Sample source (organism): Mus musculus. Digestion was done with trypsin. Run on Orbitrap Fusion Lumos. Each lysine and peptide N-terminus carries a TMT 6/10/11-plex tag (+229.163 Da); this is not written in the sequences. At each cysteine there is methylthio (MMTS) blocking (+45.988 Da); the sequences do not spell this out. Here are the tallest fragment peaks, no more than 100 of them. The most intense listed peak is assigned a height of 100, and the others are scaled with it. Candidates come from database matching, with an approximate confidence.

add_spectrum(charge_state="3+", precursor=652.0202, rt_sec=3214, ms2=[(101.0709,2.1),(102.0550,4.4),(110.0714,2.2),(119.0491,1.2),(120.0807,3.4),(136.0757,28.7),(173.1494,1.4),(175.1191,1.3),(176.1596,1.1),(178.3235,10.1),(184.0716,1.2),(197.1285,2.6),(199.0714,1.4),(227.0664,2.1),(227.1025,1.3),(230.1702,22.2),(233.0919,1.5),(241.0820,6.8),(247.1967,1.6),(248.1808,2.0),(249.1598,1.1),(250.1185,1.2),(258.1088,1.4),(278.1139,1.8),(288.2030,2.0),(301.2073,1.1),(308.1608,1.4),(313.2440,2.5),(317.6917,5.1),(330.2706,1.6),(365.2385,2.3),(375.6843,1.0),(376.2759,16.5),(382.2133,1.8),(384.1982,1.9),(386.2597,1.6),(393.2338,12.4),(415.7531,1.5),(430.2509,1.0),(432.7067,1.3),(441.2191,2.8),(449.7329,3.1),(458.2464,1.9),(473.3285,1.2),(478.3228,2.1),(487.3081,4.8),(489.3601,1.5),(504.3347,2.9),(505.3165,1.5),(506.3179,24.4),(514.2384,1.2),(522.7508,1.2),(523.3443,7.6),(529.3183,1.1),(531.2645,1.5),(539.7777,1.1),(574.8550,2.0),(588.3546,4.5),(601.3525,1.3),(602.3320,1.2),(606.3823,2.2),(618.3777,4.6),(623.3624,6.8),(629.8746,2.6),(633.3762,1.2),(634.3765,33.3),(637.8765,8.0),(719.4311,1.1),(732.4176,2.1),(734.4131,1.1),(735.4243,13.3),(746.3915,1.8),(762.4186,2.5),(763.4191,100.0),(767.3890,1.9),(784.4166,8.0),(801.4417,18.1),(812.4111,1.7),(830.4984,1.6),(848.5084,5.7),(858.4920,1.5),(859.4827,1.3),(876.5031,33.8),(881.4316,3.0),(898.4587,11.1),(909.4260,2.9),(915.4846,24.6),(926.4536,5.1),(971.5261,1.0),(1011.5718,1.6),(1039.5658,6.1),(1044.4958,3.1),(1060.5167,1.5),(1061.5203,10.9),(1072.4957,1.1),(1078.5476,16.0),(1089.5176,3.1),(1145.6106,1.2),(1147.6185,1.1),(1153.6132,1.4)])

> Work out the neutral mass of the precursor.
Take the m/z, subtract 1.00728, multiply what remains by 3, and you get 1953.039 Da.

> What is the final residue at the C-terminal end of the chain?
K (lysine).

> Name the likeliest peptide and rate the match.
#1 YLQEIYNS[Dehydrated]NNQK (90%)

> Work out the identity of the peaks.
101.07: Q immonium | 102.06: E immonium | 136.08: Y immonium | 184.07: int(NS[Dehydrated]) | 230.17: tag ion | 250.12: int(YN-CO) | 258.11: int(QE) | 278.11: int(YN) | 365.24: a1+ | 376.28: y1+ | 393.23: b1+ | 449.73: y6-NH3++ | 458.25: y6++ | 478.32: a2+ | 487.31: y2-NH3+ | 504.33: y2+ | 506.32: b2+ | 531.26: y7-NH3++ | 539.78: y7++ | 601.35: y3-NH3+ | 606.38: a3+ | 618.38: y3+ | 634.38: b3+ | 732.42: y4+ | 735.42: a4+ | 746.39: b4-NH3+ | 763.42: b4+ | 784.42: y5-NH3+ | 801.44: y5+ | 848.51: a5+ | 858.49: b5-H2O+ | 859.48: b5-NH3+ | 876.50: b5+ | 898.46: y6-NH3+ | 915.48: y6+ | 1011.57: a6+ | 1039.57: b6+ | 1061.52: y7-NH3+ | 1078.55: y7+ | 1153.61: b7+

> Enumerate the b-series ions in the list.
b1, b2, b3, b4, b5, b6 and b7.

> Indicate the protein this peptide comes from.
Fibrinogen gamma chain (Fgg, Q8VCM7), residues 134 to 145.